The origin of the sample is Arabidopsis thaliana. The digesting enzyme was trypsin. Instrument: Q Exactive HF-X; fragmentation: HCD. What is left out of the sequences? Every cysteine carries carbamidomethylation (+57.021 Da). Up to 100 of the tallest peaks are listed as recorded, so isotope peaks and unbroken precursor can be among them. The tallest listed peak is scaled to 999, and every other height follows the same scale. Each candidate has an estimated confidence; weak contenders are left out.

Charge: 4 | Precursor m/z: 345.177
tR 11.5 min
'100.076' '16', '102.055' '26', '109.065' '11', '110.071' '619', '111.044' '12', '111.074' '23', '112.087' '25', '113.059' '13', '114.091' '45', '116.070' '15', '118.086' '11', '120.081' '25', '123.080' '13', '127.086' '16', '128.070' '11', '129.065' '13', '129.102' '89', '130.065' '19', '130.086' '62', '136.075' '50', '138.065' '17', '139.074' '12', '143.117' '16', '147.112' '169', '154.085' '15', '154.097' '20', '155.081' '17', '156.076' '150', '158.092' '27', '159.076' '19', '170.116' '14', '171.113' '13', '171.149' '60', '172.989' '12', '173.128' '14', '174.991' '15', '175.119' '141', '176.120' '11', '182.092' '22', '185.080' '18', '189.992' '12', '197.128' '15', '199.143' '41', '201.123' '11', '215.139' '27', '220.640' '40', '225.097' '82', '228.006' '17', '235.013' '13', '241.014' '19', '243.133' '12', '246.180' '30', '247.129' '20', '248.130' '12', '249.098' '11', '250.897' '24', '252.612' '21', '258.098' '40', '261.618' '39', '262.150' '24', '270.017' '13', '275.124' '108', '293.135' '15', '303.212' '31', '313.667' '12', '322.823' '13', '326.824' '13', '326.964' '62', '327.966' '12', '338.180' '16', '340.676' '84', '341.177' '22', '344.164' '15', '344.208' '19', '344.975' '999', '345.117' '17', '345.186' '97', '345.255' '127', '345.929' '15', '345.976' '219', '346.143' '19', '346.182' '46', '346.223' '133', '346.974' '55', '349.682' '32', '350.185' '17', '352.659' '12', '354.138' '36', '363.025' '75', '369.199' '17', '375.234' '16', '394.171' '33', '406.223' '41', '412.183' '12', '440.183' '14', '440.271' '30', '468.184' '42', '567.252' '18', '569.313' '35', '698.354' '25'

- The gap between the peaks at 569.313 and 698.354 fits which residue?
  The match is glutamate (E): gap 129.041, residue mass 129.043.

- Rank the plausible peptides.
  SHENVIEEHKR, probability 0.99

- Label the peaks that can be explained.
  102.055: imm(E); 110.071: imm(H); 111.074: imm(H) 13C; 112.087: imm(R-NH3); 158.092: y1-NH3; 175.119: y1; 176.120: y1 13C; 215.139: int IE-CO; 220.640: y3++; 225.097: b2; 243.133: int IE; 275.124: b5-H2O++; 303.212: y2; 340.676: b6++; 341.177: b6++ 13C; 349.682: y5++; 350.185: y5++ 13C; 354.138: b3; 406.223: y6++; 440.271: y3; 468.184: b4; 567.252: b5; 569.313: y4; 698.354: y5

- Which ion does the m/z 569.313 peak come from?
  The ion observed at m/z 569.313 is y4. It represents the last 4 residues (EHKR), charge 1+.

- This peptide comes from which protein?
  (thale cress) hypothetical protein (AT9943_LOCUS391, A0A7G2DRC6), residues 436 to 446 (shared; other genes: 5).